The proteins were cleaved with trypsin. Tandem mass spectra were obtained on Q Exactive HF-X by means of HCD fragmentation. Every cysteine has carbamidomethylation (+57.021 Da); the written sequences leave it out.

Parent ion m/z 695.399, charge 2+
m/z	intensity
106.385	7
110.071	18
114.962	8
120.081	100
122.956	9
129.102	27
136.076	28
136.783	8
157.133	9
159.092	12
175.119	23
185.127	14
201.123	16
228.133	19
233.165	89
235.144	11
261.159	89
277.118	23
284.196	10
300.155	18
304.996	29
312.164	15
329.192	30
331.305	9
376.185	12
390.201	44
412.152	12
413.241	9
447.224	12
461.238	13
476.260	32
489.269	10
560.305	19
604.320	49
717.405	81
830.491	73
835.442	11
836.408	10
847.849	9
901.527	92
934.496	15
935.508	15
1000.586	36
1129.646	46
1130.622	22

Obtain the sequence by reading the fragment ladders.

Neutral precursor mass: 1388.783 Da, from m/z 695.399 at charge 2+.

y series read C-terminus first; origin at water plus a proton (19.018):
y1 175.119: +156.101 = R
y3 329.192: +154.073 = a gap that could be G + P
y4 476.260: +147.068 = F
y5 604.320: +128.060 = Q
y6 717.405: +113.085 = L/I
y7 830.491: +113.086 = L/I
y8 901.527: +71.036 = A
y9 1000.586: +99.059 = V
y10 1129.646: +129.060 = E
Step from the last y ion to MH+: 260.14 = a gap that could be F + L/I

Reading from the N-terminal end, the b series starts at a proton (1.007):
b2 261.159: +260.152 = a gap that could be F + L/I
b3 390.201: +129.042 = E
b4 489.269: +99.068 = V
b5 560.305: +71.036 = A

These singly charged ions give only part of the sequence: [260.152]EVALLQF[154.073]R. L stands for leucine or isoleucine, which have the same mass.

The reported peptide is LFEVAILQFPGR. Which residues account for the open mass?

260.152 Da is LF, whose residues add up to 260.152.
154.073 Da is PG, whose residues add up to 154.074.
Whole peptide: calculated 1388.782 Da, measured 1388.783.

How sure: 0.99
Ions assigned:
immonium F 120.081
int. AI-CO 157.133
y1 175.119
int. AI 185.127
a2 233.165
b2 261.159
int. FE 277.118
int. VAI 284.196
int. EVA 300.155
y3-NH3 312.164
y3 329.192
int. FEV 376.185
b3 390.201
int. EVAI 413.241
int. FEVA 447.224
y4 476.260
b4 489.269
b5 560.305
y5 604.320
y6 717.405
y7 830.491
y8 901.527
y9 1000.586
y10 1129.646